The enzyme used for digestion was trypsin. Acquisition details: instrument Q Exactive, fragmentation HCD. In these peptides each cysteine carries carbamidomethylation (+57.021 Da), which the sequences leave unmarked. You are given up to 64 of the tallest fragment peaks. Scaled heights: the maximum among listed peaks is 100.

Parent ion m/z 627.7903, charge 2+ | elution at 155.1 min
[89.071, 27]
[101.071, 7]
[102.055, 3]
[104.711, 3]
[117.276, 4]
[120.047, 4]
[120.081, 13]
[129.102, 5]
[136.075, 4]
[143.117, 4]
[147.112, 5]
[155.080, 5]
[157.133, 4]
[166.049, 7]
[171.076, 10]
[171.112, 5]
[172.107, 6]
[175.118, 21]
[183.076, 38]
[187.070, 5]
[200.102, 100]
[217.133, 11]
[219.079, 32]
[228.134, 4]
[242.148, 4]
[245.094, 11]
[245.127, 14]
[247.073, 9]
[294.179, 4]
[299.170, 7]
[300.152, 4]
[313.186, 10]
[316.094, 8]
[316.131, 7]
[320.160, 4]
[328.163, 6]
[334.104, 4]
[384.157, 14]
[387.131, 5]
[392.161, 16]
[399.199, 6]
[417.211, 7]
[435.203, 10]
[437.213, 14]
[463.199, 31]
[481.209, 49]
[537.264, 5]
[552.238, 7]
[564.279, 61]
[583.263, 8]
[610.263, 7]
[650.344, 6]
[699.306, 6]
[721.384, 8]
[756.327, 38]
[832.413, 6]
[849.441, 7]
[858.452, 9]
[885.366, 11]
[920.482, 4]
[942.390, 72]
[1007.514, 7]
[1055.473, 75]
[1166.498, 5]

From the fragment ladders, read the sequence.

The neutral mass of the precursor (m/z 627.7903, 2+) is 1253.566 Da.

Stepping through the y ions from the C-terminus, beginning from water plus a proton (19.018):
y1 175.118: +156.100 = R
y3 437.213: +262.095 = a mass that would fit D + F, or M + M
y4 552.238: +115.025 = D
y5 699.306: +147.068 = F
y6 756.327: +57.021 = G
y7 885.366: +129.039 = E
y8 942.390: +57.024 = G
y9 1055.473: +113.083 = L/I
From the end of the y ladder to the whole peptide (MH+): 199.10 = a mass that would fit A + Q

Beginning at a proton (1.007), read the b ions from the N-terminus:
b2 200.102: +199.095 = a mass that would fit A + Q
b3 313.186: +113.084 = L/I

So far the sequence reads {199.095}LGEGFD{262.095}R, with masses in place of the unread parts. Each L may be isoleucine.

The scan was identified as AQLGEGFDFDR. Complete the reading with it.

AQ weighs 199.096, for the gap of 199.095.
FD weighs 262.095, for the gap of 262.095.
Calculated mass 1253.568 Da; observed 1253.566 Da.

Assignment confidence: secure
Ion assignments: 175.118 = y1; 437.213 = y3; 552.238 = y4; 699.306 = y5; 756.327 = y6; 885.366 = y7; 942.390 = y8; 1055.473 = y9; 200.102 = b2; 313.186 = b3; 1166.498 = y10-NH3; 583.263 = y10-H2O++; 183.076 = b2-NH3; 172.107 = a2; 143.117 = internal LG-CO; 171.112 = internal LG; 187.070 = internal GE; 242.148 = internal QL; 299.170 = internal QLG; 300.152 = internal LGE; 101.071 = Q immonium; 102.055 = E immonium; 120.081 = F immonium